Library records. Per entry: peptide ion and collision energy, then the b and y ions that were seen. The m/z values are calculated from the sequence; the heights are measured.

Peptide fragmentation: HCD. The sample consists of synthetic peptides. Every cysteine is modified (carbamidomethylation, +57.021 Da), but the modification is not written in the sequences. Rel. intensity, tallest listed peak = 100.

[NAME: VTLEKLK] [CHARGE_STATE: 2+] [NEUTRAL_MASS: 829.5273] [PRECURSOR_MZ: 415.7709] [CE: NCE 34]
  mz:147.113 int:36 y1+
  mz:201.123 int:12 b2+
  mz:260.197 int:19 y2+
  mz:314.207 int:5 b3+
  mz:443.250 int:1 b4+
  mz:571.345 int:1 b5+
  mz:731.466 int:100 y6+
$$$$

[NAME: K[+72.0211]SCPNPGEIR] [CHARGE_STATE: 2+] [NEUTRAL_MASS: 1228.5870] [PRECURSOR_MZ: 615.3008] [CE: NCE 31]
  mz:175.119 int:18 y1+
  mz:288.155 int:16 b2+
  mz:288.203 int:24 y2+
  mz:391.711 int:6 y7++
  mz:417.246 int:2 y3+
  mz:471.727 int:1 y8++
  mz:474.267 int:6 y4+
  mz:571.320 int:38 y5+
  mz:685.363 int:7 y6+
  mz:782.416 int:100 y7+
$$$$

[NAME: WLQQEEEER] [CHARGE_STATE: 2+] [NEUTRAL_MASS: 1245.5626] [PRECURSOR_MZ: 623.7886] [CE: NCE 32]
  mz:175.119 int:100 y1+
  mz:300.171 int:32 b2+
  mz:304.162 int:30 y2+
  mz:428.229 int:10 b3+
  mz:433.204 int:22 y3+
  mz:474.207 int:8 y7++
  mz:556.288 int:2 b4+
  mz:562.247 int:31 y4+
  mz:691.289 int:32 y5+
  mz:814.373 int:7 b6+
  mz:819.348 int:54 y6+
  mz:947.406 int:98 y7+
  mz:1060.491 int:33 y8+
  mz:1072.458 int:1 b8+
$$$$

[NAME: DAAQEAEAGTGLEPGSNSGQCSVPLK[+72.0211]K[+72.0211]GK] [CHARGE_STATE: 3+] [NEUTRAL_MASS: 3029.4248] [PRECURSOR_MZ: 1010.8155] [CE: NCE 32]
  mz:147.113 int:4 y1+
  mz:187.071 int:6 b2+
  mz:204.134 int:17 y2+
  mz:258.108 int:8 b3+
  mz:386.167 int:2 b4+
  mz:404.250 int:17 y3+
  mz:407.755 int:8 y6++
  mz:515.210 int:9 b5+
  mz:586.247 int:4 b6+
  mz:604.366 int:8 y4+
  mz:673.361 int:4 y11++
  mz:715.289 int:8 b7+
  mz:717.451 int:4 y5+
  mz:786.326 int:12 b8+
  mz:814.503 int:100 y6+
  mz:843.348 int:5 b9+
  mz:913.572 int:4 y7+
  mz:944.396 int:6 b10+
  mz:1000.604 int:1 y8+
  mz:1114.501 int:13 b12+
  mz:1243.544 int:4 b13+
  mz:1345.714 int:2 y11+
  mz:1414.156 int:1 b27++
  mz:1484.650 int:1 b16+
$$$$

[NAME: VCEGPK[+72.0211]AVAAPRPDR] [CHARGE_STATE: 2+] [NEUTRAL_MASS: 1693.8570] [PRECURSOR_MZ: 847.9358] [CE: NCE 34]
  mz:175.119 int:76 y1+
  mz:387.199 int:24 y3+
  mz:446.170 int:9 b4+
  mz:625.354 int:26 y11++
  mz:653.865 int:100 y12++
  mz:711.390 int:7 y6+
  mz:718.386 int:20 y13++
  mz:782.427 int:6 y7+
  mz:881.495 int:5 y8+
  mz:952.532 int:7 y9+
  mz:1306.723 int:4 y12+
  mz:1595.796 int:11 y14+
$$$$

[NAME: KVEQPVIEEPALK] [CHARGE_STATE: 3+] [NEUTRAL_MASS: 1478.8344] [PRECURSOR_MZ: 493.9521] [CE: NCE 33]
  mz:147.113 int:38 y1+
  mz:228.171 int:4 b2+
  mz:260.197 int:18 y2+
  mz:291.666 int:4 b5++
  mz:331.234 int:9 y3+
  mz:357.213 int:12 b3+
  mz:428.287 int:80 y4+
  mz:462.263 int:10 b8++
  mz:485.272 int:100 b4+
  mz:557.329 int:23 y5+
  mz:582.325 int:19 b5+
  mz:681.393 int:30 b6+
  mz:686.372 int:41 y6+
  mz:799.456 int:91 y7+
  mz:898.524 int:5 y8+
$$$$

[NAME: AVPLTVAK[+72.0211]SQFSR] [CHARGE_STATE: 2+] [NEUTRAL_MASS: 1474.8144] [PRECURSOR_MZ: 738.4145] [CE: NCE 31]
  mz:171.113 int:24 b2+
  mz:175.119 int:52 y1+
  mz:262.151 int:18 y2+
  mz:268.166 int:28 b3+
  mz:409.219 int:18 y3+
  mz:412.717 int:1 y6++
  mz:448.235 int:2 y7++
  mz:482.297 int:13 b5+
  mz:497.769 int:2 y8++
  mz:537.278 int:6 y4+
  mz:581.366 int:3 b6+
  mz:604.835 int:1 y10++
  mz:624.310 int:42 y5+
  mz:653.362 int:46 y11++
  mz:824.426 int:74 y6+
  mz:895.463 int:84 y7+
  mz:994.532 int:52 y8+
  mz:1095.579 int:100 y9+
  mz:1208.663 int:20 y10+
  mz:1305.716 int:24 y11+
$$$$

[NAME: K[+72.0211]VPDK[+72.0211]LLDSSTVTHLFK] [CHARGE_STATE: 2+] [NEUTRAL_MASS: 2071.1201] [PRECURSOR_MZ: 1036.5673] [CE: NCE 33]
  mz:147.113 int:17 y1+
  mz:294.181 int:34 y2+
  mz:300.192 int:45 b2+
  mz:407.265 int:13 y3+
  mz:527.295 int:11 b8++
  mz:544.324 int:37 y4+
  mz:645.372 int:55 y5+
  mz:744.440 int:12 y6+
  mz:845.488 int:11 y7+
  mz:886.975 int:61 y15++
  mz:932.520 int:29 y8+
  mz:1019.552 int:55 y9+
  mz:1134.579 int:93 y10+
  mz:1247.663 int:100 y11+
  mz:1360.747 int:48 y12+
  mz:1675.890 int:10 y14+
  mz:1772.943 int:55 y15+
$$$$

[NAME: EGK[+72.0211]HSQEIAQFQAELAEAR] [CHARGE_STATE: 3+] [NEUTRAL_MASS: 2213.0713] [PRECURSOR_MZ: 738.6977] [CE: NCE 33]
  mz:175.119 int:26 y1+
  mz:187.071 int:2 b2+
  mz:246.156 int:35 y2+
  mz:370.172 int:3 b6++
  mz:375.199 int:12 y3+
  mz:387.187 int:5 b3+
  mz:434.693 int:12 b7++
  mz:446.236 int:23 y4+
  mz:491.235 int:10 b8++
  mz:524.246 int:9 b4+
  mz:526.754 int:10 b9++
  mz:559.320 int:35 y5+
  mz:590.783 int:8 b10++
  mz:611.278 int:4 b5+
  mz:664.318 int:5 b11++
  mz:688.362 int:46 y6+
  mz:728.347 int:2 b12++
  mz:738.378 int:4 y13++
  mz:739.337 int:45 b6+
  mz:759.400 int:100 y7+
  mz:763.865 int:3 b13++
  mz:868.380 int:44 b7+
  mz:887.458 int:50 y8+
  mz:981.464 int:29 b8+
  mz:1034.526 int:60 y9+
  mz:1052.501 int:28 b9+
  mz:1162.585 int:21 y10+
  mz:1180.559 int:19 b10+
  mz:1233.622 int:10 y11+
  mz:1327.628 int:5 b11+
$$$$

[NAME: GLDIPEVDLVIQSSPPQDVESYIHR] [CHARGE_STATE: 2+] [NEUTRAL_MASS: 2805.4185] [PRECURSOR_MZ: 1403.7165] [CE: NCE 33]
  mz:171.113 int:16 b2+
  mz:175.119 int:22 y1+
  mz:286.140 int:48 b3+
  mz:312.178 int:16 y2+
  mz:399.224 int:13 b4+
  mz:425.262 int:9 y3+
  mz:588.325 int:7 y4+
  mz:675.357 int:20 y5+
  mz:839.415 int:15 b8+
  mz:903.468 int:41 y7+
  mz:952.499 int:6 b9+
  mz:1018.495 int:5 y8+
  mz:1051.567 int:13 b10+
  mz:1243.607 int:17 y10+
  mz:1340.659 int:100 y11+
  mz:1427.691 int:23 y12+
  mz:1514.723 int:43 y13+
  mz:1642.782 int:28 y14+
  mz:1755.866 int:38 y15+
  mz:1854.934 int:11 y16+
$$$$